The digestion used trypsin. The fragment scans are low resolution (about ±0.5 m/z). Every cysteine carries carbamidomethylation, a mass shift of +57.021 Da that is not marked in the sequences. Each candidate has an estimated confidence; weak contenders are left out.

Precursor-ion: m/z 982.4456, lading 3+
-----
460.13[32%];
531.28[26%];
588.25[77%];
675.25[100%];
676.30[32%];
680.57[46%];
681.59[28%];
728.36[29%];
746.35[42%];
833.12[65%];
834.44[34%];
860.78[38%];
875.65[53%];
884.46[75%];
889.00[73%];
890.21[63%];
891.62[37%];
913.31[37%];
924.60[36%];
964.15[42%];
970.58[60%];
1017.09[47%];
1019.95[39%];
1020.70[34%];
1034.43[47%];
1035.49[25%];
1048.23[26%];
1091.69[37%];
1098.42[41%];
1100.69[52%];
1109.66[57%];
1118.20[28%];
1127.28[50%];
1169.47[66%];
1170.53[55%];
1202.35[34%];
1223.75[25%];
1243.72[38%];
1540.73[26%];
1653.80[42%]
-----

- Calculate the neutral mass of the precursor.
  2944.315 Da, obtained as 3 × (m/z − 1.00728).

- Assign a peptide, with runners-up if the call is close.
  VEEGQGQGQGQAGGSGLLEEGSGSASGAGGGGGR, firm

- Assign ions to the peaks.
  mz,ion
460.13,y6+
531.28,y7+
588.25,y8+
675.25,y9+
676.30,y9+ isotope
728.36,b7+
746.35,y10+
860.78,y21++
889.00,y22++
913.31,b9+
924.60,y23++
1017.09,y25++
1034.43,y14+
1035.49,y14+ isotope
1048.23,b23-H2O++
1098.42,b11+
1100.69,b24++
1109.66,y27++
1169.47,b12+
1170.53,b12+ isotope
1202.35,y29++
1243.72,b28++
1540.73,b17+
1653.80,b18+

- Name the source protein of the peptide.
  Small ribosomal subunit protein mS29 (CHLRE_03g176700v5, A0A2K3DXG4), residues 245 to 278.